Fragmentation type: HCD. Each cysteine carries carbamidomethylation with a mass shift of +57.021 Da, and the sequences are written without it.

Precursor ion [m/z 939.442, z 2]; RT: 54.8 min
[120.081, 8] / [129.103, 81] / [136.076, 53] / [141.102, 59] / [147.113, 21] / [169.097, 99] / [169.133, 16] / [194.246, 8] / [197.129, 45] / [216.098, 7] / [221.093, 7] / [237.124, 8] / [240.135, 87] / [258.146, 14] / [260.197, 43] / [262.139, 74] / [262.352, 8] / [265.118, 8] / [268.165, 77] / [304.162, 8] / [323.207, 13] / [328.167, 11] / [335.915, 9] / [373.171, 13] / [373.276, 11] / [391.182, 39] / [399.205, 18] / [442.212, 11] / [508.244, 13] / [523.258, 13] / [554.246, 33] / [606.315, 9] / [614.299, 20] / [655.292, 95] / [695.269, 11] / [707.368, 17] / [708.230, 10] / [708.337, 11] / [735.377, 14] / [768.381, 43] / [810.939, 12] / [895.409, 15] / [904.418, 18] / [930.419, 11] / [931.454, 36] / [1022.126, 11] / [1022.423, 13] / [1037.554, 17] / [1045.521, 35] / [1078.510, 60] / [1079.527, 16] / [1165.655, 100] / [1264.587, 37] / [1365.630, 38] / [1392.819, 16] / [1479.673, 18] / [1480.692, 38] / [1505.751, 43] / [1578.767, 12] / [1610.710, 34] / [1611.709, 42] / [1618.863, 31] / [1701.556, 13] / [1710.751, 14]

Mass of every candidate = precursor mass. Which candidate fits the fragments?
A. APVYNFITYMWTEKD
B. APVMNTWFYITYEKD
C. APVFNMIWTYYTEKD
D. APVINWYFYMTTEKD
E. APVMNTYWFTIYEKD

B, sequence APVMNTWFYITYEKD.

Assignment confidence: high, 99%
Fragment annotation:
| m/z | ion |
|---|---|
| 262.139 | y2 |
| 391.182 | y3 |
| 554.246 | y4 |
| 655.292 | y5 |
| 768.381 | y6 |
| 1078.510 | y8 |
| 1264.587 | y9 |
| 1365.630 | y10 |
| 1479.673 | y11 |
| 1610.710 | y12 |
| 169.097 | b2 |
| 268.165 | b3 |
| 399.205 | b4 |
| 614.299 | b6 |
| 373.171 | y3-H2O |
| 895.409 | y14-NH3++ |
| 930.419 | b8-NH3 |
| 141.102 | a2 |
| 169.133 | internal PV-CO |
| 197.129 | internal PV |
| 216.098 | internal NT |
| 237.124 | internal TY-CO |
| 240.135 | internal EK-H2O |
| 258.146 | internal EK |
| 265.118 | internal TY |
| 328.167 | internal PVM |
| 442.212 | internal PVMN |
| 120.081 | Imm-F |
| 136.076 | Imm-Y |
| 1611.709 | y12 isotope |